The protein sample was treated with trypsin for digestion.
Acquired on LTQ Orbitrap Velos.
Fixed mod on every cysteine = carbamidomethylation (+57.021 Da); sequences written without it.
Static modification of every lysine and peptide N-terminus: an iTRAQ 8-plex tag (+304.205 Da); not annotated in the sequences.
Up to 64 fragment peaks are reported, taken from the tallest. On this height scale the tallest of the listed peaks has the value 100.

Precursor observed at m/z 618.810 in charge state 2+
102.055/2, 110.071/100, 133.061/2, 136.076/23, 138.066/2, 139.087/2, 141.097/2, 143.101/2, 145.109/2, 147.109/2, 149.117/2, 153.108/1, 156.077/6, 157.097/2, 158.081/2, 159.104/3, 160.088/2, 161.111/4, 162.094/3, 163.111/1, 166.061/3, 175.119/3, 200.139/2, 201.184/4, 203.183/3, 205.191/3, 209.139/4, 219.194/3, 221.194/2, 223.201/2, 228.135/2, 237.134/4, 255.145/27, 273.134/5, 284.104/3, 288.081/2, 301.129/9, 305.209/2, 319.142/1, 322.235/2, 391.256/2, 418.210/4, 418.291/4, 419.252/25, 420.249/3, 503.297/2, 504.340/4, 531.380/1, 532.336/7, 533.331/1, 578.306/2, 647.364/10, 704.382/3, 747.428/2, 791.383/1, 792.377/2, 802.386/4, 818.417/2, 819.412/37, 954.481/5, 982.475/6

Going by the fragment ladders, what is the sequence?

Precursor m/z 618.810, charge 2+, neutral mass 1235.605 Da.

From the N-terminus, the b series, with one proton (1.007) as its origin:
b1 419.252: +418.245 = N with the terminal +304.21
b2 532.336: +113.084 = L/I
b3 647.364: +115.028 = D
b4 704.382: +57.018 = G
b5 819.412: +115.030 = D
b6 982.475: +163.063 = Y
MH+ minus water minus the last b ion: 236.13 = possibly H + V

The steps fix NLDGDY[236.13 Da], where a mass stands for residues that they leave open. L is written for L/I.

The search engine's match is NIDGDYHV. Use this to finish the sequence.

236.13 Da is HV, whose residues add up to 236.127.
Whole peptide: calculated 1235.609 Da, measured 1235.605.

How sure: 98%
Peaks accounted for:
- 110.071: immonium H
- 819.412: b5
- 255.145: y2
- 419.252: b1
- 136.076: immonium Y
- 647.364: b3
- 301.129: int. YH
- 532.336: b2
- 982.475: b6
- 954.481: a6
- 273.134: int. YH-28
- 802.386: b5-17
- 504.340: a2
- 237.134: y2-18
- 418.210: y3
- 704.382: b4
- 391.256: a1
- 305.209: tag ion
- 288.081: int. DGD